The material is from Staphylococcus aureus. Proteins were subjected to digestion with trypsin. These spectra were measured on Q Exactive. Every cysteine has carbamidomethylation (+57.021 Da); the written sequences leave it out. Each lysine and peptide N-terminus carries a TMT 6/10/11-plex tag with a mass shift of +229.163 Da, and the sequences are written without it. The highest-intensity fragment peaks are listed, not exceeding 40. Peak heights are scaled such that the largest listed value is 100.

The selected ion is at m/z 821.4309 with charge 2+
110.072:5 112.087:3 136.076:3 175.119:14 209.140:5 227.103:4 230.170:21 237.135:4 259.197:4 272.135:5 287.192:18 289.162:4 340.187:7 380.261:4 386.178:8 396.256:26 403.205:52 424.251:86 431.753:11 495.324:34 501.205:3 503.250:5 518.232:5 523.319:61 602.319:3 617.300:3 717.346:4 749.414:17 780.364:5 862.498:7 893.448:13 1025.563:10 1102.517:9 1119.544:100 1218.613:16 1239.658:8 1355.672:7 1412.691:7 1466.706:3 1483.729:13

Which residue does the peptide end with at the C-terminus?
R, that is, arginine.

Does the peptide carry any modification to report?
No, nothing to report.

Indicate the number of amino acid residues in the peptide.
It contains 12 residues.

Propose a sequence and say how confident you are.
GHVPELYVDNNR (almost certain)

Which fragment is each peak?
110.072  imm H
112.087  imm R-17
136.076  imm Y
175.119  y1
209.140  int(HV-28)
227.103  int(PE)
230.170  tag ion
237.135  int(HV)
259.197  a1
272.135  y2-17
287.192  b1
289.162  y2
340.187  int(PEL)
386.178  y3-17
396.256  a2
403.205  y3
424.251  b2
431.753  b6^2+
495.324  a3
501.205  y4-17
503.250  int(PELY)
518.232  y4
523.319  b3
602.319  int(PELYV)
617.300  y5
717.346  int(PELYVD)
749.414  b5
780.364  y6
862.498  b6
893.448  y7
1025.563  b7
1102.517  y9-17
1119.544  y9
1218.613  y10
1239.658  b9
1355.672  y11